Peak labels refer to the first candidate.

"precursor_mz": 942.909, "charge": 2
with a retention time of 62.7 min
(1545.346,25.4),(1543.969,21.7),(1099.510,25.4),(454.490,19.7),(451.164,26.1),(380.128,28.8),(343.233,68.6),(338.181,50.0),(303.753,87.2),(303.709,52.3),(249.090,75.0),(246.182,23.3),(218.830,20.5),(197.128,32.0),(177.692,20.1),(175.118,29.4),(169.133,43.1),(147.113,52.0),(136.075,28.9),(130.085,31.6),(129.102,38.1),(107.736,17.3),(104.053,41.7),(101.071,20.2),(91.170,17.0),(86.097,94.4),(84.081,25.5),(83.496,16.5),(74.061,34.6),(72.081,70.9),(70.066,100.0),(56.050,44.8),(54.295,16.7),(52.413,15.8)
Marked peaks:
- 175.118: y1+ +R
- 338.181: y2+ +Y
- 249.090: b2+ +M[+15.9949]T
- 380.128: b3+ +M
- 451.164: b4+ +A
- 72.081: Imm-V
- 74.061: Imm-T
- 86.097: Imm-L/I
- 104.053: Imm-M
- 136.075: Imm-Y
Shortlist: {"M[+15.9949]TMAVYEDFNITDYR": "fairly high, 85%"}
Modified residues: oxidation on M1; Elemental formula: C82H121N19O28S2; Calculated mass: 1883.8070 Da; Cleavages seen: 5 of 14; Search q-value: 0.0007; Species: Fructobacillus tropaeoli

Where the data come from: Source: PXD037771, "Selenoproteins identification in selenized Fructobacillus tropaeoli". Sample: Fructobacillus tropaeoli. The enzyme used for digestion was trypsin. MS instrument: Q Exactive HF | fragmentation: HCD.